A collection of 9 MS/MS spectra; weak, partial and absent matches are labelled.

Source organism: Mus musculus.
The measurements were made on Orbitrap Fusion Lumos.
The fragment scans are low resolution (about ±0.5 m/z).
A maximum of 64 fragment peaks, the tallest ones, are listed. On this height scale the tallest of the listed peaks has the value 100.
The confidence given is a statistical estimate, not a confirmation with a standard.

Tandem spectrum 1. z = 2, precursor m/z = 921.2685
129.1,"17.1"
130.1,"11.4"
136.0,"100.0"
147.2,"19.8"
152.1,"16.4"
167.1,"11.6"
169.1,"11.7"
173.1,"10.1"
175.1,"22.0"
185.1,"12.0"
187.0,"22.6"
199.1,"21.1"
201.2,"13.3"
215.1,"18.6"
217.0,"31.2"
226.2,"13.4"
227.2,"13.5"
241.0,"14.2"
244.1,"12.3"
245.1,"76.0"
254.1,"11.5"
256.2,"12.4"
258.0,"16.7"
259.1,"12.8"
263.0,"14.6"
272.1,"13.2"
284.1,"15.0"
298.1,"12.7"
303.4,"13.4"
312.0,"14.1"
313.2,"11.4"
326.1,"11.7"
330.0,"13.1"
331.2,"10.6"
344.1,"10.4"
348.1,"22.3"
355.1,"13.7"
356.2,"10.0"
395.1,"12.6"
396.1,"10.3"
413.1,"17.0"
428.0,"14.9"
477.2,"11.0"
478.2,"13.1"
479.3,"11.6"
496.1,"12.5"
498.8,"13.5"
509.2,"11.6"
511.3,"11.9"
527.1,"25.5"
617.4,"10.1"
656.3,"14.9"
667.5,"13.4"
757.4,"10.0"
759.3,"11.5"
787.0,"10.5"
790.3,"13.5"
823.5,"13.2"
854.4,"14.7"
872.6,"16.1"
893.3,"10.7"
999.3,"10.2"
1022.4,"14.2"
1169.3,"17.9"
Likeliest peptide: none found

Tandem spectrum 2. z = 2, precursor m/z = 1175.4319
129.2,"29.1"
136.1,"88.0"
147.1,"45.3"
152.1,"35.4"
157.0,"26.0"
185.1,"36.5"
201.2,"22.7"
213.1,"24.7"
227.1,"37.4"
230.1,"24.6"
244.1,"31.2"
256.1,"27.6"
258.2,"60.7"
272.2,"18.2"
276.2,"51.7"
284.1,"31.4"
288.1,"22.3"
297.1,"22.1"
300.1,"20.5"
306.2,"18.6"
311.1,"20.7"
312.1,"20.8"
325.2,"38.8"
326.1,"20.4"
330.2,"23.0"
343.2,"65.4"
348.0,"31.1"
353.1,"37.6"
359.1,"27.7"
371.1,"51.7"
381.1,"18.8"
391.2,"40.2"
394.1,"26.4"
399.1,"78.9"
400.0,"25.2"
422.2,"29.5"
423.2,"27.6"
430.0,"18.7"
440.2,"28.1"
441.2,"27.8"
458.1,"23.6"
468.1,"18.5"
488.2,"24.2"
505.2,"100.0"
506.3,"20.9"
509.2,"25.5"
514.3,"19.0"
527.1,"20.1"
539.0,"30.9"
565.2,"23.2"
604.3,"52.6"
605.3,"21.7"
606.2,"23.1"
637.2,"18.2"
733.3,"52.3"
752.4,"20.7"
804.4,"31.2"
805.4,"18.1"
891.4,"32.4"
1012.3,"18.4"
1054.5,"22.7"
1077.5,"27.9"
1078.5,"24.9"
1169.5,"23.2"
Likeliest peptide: [Gln->pyro-Glu]-QDGSSS[Phospho]ASDPDADYSAEVNDEK, probability 50% or [Gln->pyro-Glu]-QDGSSSAS[Phospho]DPDADYSAEVNDEK, probability 40%
The peaks do not settle the modification site.
Protein: Ankyrin-2 (Ank2, Q8C8R3)
Organism: Mus musculus
Peaks accounted for (top candidate): 505.2 [y4], 136.1 [imm Y], 343.2 [a4], 604.3 [y5], 733.3 [y6], 371.1 [b4], 276.2 [y2], 147.1 [y1], 391.2 [y3], 353.1 [b4-H2O], 227.1 [b2], 891.4 [y8], 284.1 [b3], 804.4 [y7], 129.2 [y1-H2O], 440.2 [b5-H2O], 256.1 [a3], 488.2 [y4-NH3], 458.1 [b5], 1169.5 [y10], 1054.5 [y9], 605.3 [y5 iso1], 506.3 [y4 iso1], 527.1 [b6-H3PO4], 1012.3 [b11-H3PO4], 805.4 [y7 iso1]

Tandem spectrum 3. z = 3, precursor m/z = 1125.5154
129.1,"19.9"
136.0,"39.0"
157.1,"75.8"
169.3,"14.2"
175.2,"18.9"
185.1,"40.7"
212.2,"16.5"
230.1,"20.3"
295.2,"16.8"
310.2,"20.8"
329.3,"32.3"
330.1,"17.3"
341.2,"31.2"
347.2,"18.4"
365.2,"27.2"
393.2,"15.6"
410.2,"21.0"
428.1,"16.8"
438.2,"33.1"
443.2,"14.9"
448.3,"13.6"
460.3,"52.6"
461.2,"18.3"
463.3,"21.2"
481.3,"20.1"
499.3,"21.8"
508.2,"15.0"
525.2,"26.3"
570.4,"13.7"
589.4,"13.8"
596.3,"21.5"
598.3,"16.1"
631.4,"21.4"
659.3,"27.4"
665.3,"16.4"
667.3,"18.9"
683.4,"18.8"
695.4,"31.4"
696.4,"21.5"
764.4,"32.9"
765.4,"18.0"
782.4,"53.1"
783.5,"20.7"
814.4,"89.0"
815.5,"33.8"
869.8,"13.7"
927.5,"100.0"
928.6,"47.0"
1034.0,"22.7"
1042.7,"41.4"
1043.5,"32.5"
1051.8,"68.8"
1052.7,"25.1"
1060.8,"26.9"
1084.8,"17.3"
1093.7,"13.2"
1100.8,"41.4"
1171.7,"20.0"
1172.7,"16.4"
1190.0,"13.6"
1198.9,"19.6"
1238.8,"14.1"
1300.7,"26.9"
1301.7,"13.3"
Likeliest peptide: unknown

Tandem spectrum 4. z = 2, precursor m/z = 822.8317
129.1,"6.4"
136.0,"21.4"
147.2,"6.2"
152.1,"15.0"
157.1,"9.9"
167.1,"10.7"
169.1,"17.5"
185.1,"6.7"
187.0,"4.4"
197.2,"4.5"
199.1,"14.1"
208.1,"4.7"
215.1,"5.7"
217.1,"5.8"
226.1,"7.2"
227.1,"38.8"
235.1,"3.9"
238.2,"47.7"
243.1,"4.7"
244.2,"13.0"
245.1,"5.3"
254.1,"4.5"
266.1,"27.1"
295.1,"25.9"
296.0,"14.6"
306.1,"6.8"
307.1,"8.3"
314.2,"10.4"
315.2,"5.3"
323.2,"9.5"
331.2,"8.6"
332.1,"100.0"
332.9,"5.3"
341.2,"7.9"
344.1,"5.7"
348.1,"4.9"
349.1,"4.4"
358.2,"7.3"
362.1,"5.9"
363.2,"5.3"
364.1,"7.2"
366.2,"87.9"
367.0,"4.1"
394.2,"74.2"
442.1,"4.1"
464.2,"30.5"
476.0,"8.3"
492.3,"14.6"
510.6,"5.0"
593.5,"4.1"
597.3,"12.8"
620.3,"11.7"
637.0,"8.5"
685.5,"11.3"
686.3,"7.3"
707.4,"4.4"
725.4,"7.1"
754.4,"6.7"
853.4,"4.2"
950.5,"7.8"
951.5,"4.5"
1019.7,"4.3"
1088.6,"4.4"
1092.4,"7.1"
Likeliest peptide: GT[Phospho]PSSSPVS[Phospho]PQESPK, probability 90%
Explained intensity: 24%
Protein: Sorbin and SH3 domain-containing protein 1 (Sorbs1, Q62417)
Organism: Mus musculus
Peaks accounted for: 238.2 [b3-H3PO4], 227.1 [y2-NH3], 492.3 [b5-H2O], 244.2 [y2], 597.3 [b6], 685.5 [y6], 314.2 [y3-NH3], 331.2 [y3], 476.0 [y9-H3PO4^2], 950.5 [y9-H3PO4], 226.1 [y2-H2O], 754.4 [y7-H3PO4], 129.1 [y1-H2O], 147.2 [y1], 853.4 [y8-H3PO4]

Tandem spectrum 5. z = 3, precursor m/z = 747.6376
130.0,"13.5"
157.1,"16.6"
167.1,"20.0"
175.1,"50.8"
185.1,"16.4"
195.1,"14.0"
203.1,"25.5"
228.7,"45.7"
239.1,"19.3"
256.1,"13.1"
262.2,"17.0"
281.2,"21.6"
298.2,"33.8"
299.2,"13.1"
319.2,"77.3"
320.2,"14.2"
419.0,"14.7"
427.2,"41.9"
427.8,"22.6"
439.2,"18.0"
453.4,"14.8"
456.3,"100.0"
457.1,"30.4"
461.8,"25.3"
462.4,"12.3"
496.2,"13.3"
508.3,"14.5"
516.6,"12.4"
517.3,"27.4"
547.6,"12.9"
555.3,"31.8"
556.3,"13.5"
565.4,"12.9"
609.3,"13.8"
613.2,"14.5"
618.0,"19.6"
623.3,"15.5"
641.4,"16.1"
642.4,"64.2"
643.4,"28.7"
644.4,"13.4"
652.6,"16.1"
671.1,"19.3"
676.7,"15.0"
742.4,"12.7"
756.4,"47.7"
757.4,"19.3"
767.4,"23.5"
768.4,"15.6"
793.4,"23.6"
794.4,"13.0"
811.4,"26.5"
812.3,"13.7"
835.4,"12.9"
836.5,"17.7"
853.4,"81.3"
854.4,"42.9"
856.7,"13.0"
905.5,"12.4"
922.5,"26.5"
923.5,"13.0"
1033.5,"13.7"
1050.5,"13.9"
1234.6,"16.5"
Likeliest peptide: DSLSTHTS[Phospho]PSQS[Phospho]PNSVHGSR, probability 55% or DSLSTHTSPS[Phospho]QS[Phospho]PNSVHGSR, probability 30%
The peaks do not settle the modification site.
Protein: Rabenosyn-5 (Rbsn, Q80Y56)
Organism: Mus musculus
Peaks accounted for (top candidate): 456.3 [y4], 853.4 [y8], 319.2 [y3], 642.4 [y6], 175.1 [y1], 756.4 [y7], 228.7 [y4^2], 854.4 [y8 iso1], 427.2 [y8^2], 298.2 [b3-H2O], 555.3 [y5], 457.1 [y4 iso1], 643.4 [y6 iso1], 811.4 [b8-H3PO4], 922.5 [y9-H3PO4], 203.1 [b2], 461.8 [y9-H3PO4^2], 618.0 [y12-H3PO4^2 or y11^2], 757.4 [y7 iso1], 439.2 [y4-NH3], 262.2 [y2], 157.1 [y1-H2O], 1234.6 [y12-H3PO4], 185.1 [b2-H2O], 641.4 [b6], 623.3 [b6-H2O], 1050.5 [y10-H3PO4], 812.3 [b8-H3PO4 iso1], 556.3 [y5 iso1], 923.5 [y9-H3PO4 iso1], 835.4 [y8-H2O or b15-NH3^2], 547.6 [b10^2 or y15-H3PO4^3], 742.4 [b7]

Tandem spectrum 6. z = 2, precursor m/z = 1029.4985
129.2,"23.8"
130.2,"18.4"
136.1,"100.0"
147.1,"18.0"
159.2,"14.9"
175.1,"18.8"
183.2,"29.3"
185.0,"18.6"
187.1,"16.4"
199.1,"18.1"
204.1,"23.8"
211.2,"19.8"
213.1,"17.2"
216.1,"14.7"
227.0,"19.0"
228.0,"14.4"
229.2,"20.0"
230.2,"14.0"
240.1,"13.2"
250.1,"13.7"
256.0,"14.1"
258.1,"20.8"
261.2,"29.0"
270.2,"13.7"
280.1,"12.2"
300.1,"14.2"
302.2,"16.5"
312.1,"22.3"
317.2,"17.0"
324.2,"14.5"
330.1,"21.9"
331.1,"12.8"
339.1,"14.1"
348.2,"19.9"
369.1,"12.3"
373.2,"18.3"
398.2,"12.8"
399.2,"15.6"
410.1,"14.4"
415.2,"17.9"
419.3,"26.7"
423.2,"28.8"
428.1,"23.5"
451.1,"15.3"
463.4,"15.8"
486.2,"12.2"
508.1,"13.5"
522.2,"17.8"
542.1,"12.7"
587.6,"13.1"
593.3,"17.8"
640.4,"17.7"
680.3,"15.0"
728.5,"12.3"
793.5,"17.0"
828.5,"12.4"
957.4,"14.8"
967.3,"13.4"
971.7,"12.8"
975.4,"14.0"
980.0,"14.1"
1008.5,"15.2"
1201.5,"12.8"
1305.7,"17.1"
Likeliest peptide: unknown

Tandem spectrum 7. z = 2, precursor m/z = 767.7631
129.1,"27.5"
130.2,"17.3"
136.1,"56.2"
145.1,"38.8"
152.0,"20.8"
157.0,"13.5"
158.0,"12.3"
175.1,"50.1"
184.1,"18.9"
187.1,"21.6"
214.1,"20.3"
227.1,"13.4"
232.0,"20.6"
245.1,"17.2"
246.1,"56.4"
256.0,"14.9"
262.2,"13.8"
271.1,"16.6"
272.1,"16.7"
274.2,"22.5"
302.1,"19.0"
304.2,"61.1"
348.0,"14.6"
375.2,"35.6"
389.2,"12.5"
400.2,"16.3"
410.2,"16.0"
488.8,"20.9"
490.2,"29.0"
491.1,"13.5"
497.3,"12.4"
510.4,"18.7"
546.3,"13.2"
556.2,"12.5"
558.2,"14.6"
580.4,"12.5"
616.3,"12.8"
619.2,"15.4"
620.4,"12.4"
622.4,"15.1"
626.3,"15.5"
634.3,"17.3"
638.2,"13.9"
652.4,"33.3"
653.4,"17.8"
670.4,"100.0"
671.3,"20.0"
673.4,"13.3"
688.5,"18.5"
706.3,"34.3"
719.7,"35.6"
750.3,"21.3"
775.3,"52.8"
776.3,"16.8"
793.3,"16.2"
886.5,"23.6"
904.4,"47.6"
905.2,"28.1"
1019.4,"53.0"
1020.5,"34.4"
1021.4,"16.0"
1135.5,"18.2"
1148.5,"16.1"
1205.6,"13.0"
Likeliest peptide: SGSGEDES[Phospho]SEDEAR, probability 75% or SGSGEDESS[Phospho]EDEAR, probability 25%
The peaks do not settle the modification site.
Protein: RNA polymerase II-associated factor 1 homolog (Paf1, Q8K2T8)
Organism: Mus musculus
Peaks accounted for (top candidate): 246.1 [y2], 1019.4 [y9-H3PO4], 775.3 [y7-H3PO4], 175.1 [y1], 904.4 [y8-H3PO4], 145.1 [b2], 375.2 [y3], 1020.5 [y9-H3PO4 iso1], 706.3 [y6], 652.4 [y11^2], 490.2 [y4], 905.2 [y8-H3PO4 iso1], 232.0 [b3], 214.1 [b3-H2O], 510.4 [y9-H3PO4^2], 776.3 [y7-H3PO4 iso1], 271.1 [b4-H2O], 400.2 [b5-H2O], 619.2 [y5], 157.0 [y1-H2O]

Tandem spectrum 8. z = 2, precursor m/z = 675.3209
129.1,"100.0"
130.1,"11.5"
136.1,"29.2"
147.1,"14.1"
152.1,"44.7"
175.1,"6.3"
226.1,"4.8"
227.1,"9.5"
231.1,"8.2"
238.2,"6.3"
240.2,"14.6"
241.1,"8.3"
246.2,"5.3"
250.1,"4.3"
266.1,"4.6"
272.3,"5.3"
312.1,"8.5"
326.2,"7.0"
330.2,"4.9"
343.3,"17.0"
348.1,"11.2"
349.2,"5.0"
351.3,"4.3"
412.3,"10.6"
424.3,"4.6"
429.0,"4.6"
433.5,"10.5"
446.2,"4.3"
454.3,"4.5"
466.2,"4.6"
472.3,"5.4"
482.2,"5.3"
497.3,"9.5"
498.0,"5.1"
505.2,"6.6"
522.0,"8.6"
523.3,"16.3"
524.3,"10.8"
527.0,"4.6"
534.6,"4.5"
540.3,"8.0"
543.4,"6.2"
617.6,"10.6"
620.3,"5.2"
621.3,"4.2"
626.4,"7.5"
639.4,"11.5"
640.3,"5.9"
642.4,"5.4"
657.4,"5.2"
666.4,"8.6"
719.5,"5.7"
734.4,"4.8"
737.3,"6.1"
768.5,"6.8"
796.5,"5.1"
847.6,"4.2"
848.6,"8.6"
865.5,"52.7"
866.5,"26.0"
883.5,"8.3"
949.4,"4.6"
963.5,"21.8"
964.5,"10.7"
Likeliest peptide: EEKPEVQS[Phospho]PVK, probability 99%
Explained intensity: 46%
Protein: (E3-independent) E2 ubiquitin-conjugating enzyme UBE2O (Ube2o, Q6ZPJ3)
Organism: Mus musculus
Peaks accounted for: 129.1 [y1-H2O], 865.5 [y8-H3PO4], 963.5 [y8], 343.3 [y3], 147.1 [y1], 639.4 [y6-H3PO4], 964.5 [y8 iso1], 412.3 [y4-H3PO4], 497.3 [y9-H3PO4^2], 666.4 [precursor-H2O^2], 231.1 [a2], 540.3 [y5-H3PO4], 326.2 [y3-NH3], 768.5 [y7-H3PO4], 737.3 [y6], 640.3 [y6-H3PO4 iso1], 719.5 [y6-H2O], 246.2 [y2], 620.3 [y5-H2O], 466.2 [b4-H2O]

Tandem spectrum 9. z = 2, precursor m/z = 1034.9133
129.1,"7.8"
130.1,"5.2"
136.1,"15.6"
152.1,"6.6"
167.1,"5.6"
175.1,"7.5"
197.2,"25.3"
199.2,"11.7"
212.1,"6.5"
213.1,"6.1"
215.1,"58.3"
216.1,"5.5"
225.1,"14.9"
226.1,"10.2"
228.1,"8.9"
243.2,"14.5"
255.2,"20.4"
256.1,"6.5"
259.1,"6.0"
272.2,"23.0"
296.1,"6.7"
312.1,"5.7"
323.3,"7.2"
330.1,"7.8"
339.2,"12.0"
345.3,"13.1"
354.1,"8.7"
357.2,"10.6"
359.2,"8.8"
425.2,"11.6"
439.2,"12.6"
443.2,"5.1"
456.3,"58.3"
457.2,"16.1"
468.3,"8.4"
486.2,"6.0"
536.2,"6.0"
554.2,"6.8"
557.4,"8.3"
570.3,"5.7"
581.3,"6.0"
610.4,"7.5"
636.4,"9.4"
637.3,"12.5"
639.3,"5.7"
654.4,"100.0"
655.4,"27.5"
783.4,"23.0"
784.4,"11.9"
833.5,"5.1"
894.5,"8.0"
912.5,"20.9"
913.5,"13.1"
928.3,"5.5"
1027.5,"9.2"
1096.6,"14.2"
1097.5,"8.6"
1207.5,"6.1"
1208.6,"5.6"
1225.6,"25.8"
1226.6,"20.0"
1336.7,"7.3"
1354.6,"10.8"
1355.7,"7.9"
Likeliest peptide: ELESGTEES[Phospho]DEEPTPSPR, probability 85% or ELES[Phospho]GTEESDEEPTPSPR, probability 10%
The peaks do not settle the modification site.
Explained intensity: 67%
Protein: Mitogen-activated protein kinase kinase kinase 4 (Map3k4, O08648)
Organism: Mus musculus
Peaks accounted for (top candidate): 654.4 [y6], 456.3 [y4], 215.1 [a2], 655.4 [y6 iso1], 1225.6 [y11-H3PO4], 272.2 [y2], 783.4 [y7], 912.5 [y8], 255.2 [y2-NH3], 1226.6 [y11-H3PO4 iso1], 457.2 [y4 iso1], 225.1 [b2-H2O], 243.2 [b2], 1096.6 [y10-H3PO4], 913.5 [y8 iso1], 439.2 [y4-NH3], 637.3 [y6-NH3], 784.4 [y7 iso1], 1354.6 [y12-H3PO4], 636.4 [y6-H2O], 1027.5 [y9], 359.2 [y3], 354.1 [b3-H2O], 1097.5 [y10-H3PO4 iso1], 557.4 [y5], 894.5 [y8-H2O], 1355.7 [y12-H3PO4 iso1], 175.1 [y1]